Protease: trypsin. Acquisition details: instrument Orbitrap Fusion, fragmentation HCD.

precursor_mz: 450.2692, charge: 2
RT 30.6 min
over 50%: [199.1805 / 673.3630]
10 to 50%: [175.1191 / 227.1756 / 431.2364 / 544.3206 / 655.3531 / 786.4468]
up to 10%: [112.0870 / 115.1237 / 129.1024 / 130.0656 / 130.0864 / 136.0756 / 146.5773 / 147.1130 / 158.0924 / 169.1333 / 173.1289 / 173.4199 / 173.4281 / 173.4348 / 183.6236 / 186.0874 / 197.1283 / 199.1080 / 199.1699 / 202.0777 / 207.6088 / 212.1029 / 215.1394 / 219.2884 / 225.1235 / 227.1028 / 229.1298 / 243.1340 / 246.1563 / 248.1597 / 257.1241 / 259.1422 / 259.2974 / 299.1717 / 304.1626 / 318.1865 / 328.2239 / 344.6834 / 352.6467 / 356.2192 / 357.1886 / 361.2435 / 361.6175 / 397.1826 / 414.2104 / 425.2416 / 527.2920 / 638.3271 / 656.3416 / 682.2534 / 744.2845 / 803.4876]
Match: LLELQQR (very low) or ILEIQQR (very low) or LLEIQQR (very low)
Fragment assignments under the best match: 175.1191 = y1, 431.2364 = y3, 544.3206 = y4, 673.3630 = y5, 786.4468 = y6, 227.1756 = b2, 356.2192 = b3, 158.0924 = y1-17, 414.2104 = y3-17, 527.2920 = y4-17, 655.3531 = y5-18, 656.3416 = y5-17, 199.1805 = a2, 328.2239 = a3, 215.1394 = internal-LE-28, 225.1235 = internal-LE-18, 229.1298 = internal-QQ-28, 243.1340 = internal-LE, 257.1241 = internal-QQ, 112.0870 = R-17 immonium